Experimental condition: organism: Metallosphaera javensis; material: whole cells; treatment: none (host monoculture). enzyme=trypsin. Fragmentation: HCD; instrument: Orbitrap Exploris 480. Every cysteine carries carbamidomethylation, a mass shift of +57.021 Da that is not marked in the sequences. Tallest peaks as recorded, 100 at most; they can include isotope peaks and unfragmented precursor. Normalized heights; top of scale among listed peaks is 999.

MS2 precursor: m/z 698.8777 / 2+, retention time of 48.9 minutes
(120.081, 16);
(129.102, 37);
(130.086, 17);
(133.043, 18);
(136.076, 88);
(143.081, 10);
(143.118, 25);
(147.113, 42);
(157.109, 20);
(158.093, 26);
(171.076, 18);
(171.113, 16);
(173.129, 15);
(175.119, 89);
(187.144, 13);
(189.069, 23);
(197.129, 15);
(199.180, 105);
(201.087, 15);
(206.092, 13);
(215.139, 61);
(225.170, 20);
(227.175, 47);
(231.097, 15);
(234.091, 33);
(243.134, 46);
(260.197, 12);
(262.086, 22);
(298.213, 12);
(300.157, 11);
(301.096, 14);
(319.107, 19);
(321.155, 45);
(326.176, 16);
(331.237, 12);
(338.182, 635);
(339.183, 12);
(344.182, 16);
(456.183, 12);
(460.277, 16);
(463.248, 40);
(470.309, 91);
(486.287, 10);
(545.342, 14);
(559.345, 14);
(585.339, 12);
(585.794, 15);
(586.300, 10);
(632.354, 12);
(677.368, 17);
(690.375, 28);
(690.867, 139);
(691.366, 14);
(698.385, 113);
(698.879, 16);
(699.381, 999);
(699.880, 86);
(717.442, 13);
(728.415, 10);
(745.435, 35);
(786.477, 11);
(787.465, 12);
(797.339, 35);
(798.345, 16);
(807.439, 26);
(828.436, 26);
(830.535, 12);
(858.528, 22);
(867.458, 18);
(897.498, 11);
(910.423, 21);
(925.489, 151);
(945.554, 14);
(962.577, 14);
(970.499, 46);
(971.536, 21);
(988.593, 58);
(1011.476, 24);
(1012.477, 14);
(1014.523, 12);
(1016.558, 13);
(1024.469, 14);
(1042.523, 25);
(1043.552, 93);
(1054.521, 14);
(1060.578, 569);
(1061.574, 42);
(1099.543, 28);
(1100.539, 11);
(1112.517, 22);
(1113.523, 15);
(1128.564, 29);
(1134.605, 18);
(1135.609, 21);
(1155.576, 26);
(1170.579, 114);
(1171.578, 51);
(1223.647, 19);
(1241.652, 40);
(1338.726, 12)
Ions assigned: 147.113 -> y1 | 545.342 -> y4 | 807.439 -> y6 | 970.499 -> y7 | 1099.543 -> y8 | 1170.579 -> y9 | 585.794 -> y9²⁺ | 227.175 -> b2 | 298.213 -> b3 | 129.102 -> y1-H2O | 130.086 -> y1-NH3 | 199.180 -> a2 | 698.879 -> p²⁺ | 120.081 -> immonium F | 136.076 -> immonium Y | 586.300 -> y9²⁺ 13C | 1100.539 -> y8 13C | 1171.578 -> y9 13C
Proposed peptide: LIAEYFDRLEK
Confidence: near certain, 99%
Other contenders: none in contention
PTMs: none | Elemental formula: C65H101N15O19 | Theoretical neutral mass: 1395.7398 Da | Share of listed intensity explained: 14% | Bonds covered: 6 of 10 | Precursor neutral mass: 1395.741 Da | Residues whose order the peaks leave open: F6-D7, R8-E10
Likely also present: CTGYQNIVEAIK, charge 2, m/z 698.35; its peaks: 260.197 -> y2 | 262.086 -> b2 | 319.107 -> b3 | 331.237 -> y3 | 460.277 -> y4 | 559.345 -> y5 | 786.477 -> y7